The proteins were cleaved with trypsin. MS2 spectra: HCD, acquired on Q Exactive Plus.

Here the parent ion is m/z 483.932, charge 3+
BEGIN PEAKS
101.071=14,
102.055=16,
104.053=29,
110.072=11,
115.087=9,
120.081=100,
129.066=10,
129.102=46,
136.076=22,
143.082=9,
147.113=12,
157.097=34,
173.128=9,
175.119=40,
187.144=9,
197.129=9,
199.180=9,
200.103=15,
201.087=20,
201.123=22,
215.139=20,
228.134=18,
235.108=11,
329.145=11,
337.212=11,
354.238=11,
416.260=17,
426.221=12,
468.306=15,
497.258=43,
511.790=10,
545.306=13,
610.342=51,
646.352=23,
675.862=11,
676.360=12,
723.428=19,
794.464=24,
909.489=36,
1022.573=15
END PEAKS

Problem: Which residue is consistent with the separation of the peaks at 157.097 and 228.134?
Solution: A gap of 71.037 fits alanine (A), residue mass 71.037.

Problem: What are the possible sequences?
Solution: {"VGAAELDALLANHR": "99%"}

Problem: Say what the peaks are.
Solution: 101.071 = GA-CO internal | 102.055 = imm E | 110.072 = imm H | 115.087 = AA-CO internal | 129.066 = GA internal | 129.102 = a(2) | 143.082 = AA internal | 157.097 = b(2) | 175.119 = y(1) | 200.103 = GAA internal | 201.087 = AE internal | 228.134 = b(3) | 329.145 = GAAE internal | 426.221 = y(3) | 497.258 = y(4) | 511.790 = y(9)++ | 610.342 = y(5) | 675.862 = y(13)++ | 676.360 = y(13)++ iso1 | 723.428 = y(6) | 794.464 = y(7) | 909.489 = y(8) | 1022.573 = y(9)

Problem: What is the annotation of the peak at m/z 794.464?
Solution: The peak at m/z 794.464 belongs to y(7), i.e. the last 7 residues (ALLANHR), charge 1+.

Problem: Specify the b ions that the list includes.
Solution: b2 and b3.

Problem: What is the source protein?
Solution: Skp1 family, dimerization domain-containing protein (GL50803_002509, A8B5N5, Giardia intestinalis), residues 14 to 27.

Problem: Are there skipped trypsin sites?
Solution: No missed cleavages.